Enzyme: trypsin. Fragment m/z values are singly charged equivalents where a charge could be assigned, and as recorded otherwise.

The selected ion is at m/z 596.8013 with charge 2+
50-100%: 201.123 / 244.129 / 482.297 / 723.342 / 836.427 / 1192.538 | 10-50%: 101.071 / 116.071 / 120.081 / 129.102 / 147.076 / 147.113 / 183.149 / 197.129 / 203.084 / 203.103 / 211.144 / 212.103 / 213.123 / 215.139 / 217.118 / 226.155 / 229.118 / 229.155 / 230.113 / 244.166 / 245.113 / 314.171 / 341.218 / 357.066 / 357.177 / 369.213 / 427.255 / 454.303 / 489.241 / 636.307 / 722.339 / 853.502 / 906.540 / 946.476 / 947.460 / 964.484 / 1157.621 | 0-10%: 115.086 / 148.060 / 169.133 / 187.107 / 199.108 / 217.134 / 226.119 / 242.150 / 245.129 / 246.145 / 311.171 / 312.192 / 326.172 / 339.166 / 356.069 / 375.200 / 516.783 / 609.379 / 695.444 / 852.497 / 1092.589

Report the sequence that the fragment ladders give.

The precursor appears at m/z 596.8013 with charge 2+; its neutral mass is 1191.588 Da.

y series, C-terminal end first, starting from the mass of water plus a proton (19.018):
y1 147.113: +128.095 = K
y3 375.200: +228.087 = a gap that could be M + P, or N + N
y4 489.241: +114.041 = N
y5 636.307: +147.066 = F
y6 723.342: +87.035 = S
y7 836.427: +113.085 = L/I
y8 964.484: +128.057 = Q
Mass difference, last y ion to MH+: 228.11 = a gap that could be D + L/I, or E + V, or M + P

From a start of one proton (1.007), the b ions read from the N-terminal end:
b2 229.118: +228.111 = a gap that could be D + L/I, or E + V, or M + P
b3 357.177: +128.059 = Q

So far the sequence reads [gap 228.111]QLSFN[gap 228.087]K, with masses in place of the unread parts. Each L may be isoleucine.

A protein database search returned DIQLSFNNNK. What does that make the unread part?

228.111: DI, 228.111 by calculation
228.087: NN, 228.086 by calculation
Whole peptide: calculated 1191.588 Da, measured 1191.588.

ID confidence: firm
Matched peaks:
ion	m/z
a2	201.123
y6	723.342
y7	836.427
y2-NH3	244.129
y8-H2O	946.476
b3	357.177
b2	229.118
y8	964.484
y8-NH3	947.460
y1-H2O	129.102
y5	636.307
Q immonium	101.071
F immonium	120.081
y4	489.241
y1	147.113
y3	375.200
y2-NH3 isotope	245.129
b3-H2O	339.166